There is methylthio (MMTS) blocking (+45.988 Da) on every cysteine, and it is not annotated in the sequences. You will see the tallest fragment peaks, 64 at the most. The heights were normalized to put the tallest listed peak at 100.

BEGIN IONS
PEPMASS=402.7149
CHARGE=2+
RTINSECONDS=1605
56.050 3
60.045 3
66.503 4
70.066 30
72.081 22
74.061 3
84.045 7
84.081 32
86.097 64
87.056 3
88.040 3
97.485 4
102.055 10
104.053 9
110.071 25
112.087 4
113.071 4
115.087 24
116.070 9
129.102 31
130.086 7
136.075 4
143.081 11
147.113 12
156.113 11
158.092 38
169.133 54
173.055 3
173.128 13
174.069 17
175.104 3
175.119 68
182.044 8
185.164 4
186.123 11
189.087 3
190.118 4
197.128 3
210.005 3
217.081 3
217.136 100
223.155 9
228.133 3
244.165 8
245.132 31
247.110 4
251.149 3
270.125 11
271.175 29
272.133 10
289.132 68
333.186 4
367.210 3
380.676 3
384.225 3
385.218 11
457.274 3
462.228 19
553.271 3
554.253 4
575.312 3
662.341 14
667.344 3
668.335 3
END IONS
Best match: AASLEASR (0.99)
Modified residues: none | Error: +1.9 ppm | Matched intensity: 29% | Backbone bonds with an ion: 5 of 7 | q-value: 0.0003 | Protein: Bud site selection protein 22 (BUD22, Q04347) | Residues: 460-467 | Protein's organism: Saccharomyces cerevisiae | Neutral mass: 803.415 Da | Order not shown by the fragments: A6-S7
Peaks accounted for:
ion	m/z
y(1)	175.12
y(3)	333.19
y(4)	462.23
y(5)	575.31
y(6)	662.34
b(2)	143.08
y(1)-NH3	158.09
a(2)	115.09
immonium S	60.05
immonium E-H2O	84.05
immonium L/I	86.10
immonium E	102.06
immonium R-NH3	112.09

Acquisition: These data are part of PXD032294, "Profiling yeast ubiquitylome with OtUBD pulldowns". Source organism: Saccharomyces cerevisiae. The peptides come from proteins digested with trypsin. Spectra from Q Exactive.